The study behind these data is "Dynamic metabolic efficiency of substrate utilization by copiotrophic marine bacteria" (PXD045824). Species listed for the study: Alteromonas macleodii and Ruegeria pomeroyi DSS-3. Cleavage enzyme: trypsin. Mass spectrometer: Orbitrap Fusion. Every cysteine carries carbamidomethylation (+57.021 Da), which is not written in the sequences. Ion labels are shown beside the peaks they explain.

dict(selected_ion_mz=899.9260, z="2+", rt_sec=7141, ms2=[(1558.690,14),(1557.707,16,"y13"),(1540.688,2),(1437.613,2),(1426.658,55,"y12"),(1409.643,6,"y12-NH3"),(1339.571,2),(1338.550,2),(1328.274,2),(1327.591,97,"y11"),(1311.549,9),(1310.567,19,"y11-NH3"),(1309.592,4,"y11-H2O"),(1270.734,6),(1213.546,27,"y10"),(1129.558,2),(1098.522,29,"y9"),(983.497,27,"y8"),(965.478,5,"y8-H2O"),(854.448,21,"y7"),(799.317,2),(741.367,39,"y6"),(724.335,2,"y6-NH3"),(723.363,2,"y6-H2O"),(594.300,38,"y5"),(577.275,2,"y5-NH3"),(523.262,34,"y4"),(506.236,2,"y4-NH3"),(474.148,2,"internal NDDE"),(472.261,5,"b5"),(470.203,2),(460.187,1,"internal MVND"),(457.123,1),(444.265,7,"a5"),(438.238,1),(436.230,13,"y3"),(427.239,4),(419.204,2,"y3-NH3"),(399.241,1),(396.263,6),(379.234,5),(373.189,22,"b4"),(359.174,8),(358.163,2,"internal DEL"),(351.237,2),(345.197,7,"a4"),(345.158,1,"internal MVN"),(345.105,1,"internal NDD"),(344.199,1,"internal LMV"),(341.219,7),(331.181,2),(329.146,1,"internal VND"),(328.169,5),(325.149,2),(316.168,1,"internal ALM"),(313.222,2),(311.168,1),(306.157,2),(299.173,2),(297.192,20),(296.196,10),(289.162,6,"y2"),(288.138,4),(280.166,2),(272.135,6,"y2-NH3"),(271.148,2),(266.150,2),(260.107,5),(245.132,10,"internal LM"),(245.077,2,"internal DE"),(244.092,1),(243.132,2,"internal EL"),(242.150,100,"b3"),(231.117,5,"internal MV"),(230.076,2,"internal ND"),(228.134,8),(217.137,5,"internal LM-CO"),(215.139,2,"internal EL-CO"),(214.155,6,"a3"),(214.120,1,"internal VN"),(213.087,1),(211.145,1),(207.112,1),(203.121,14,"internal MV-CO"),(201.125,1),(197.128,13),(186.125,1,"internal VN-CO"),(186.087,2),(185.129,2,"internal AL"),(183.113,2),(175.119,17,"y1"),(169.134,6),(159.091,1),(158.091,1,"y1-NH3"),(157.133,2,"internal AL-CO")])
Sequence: GALMVNDDELFASFNR (99%)
PTMs: none | Chemical formula: C78H119N21O26S | Precursor mass error: +1.0 ppm | Matched intensity: 79% | Backbone bonds with an ion: 13 of 15 | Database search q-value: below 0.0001 | Species: Ruegeria pomeroyi | Measured neutral mass: 1797.837 Da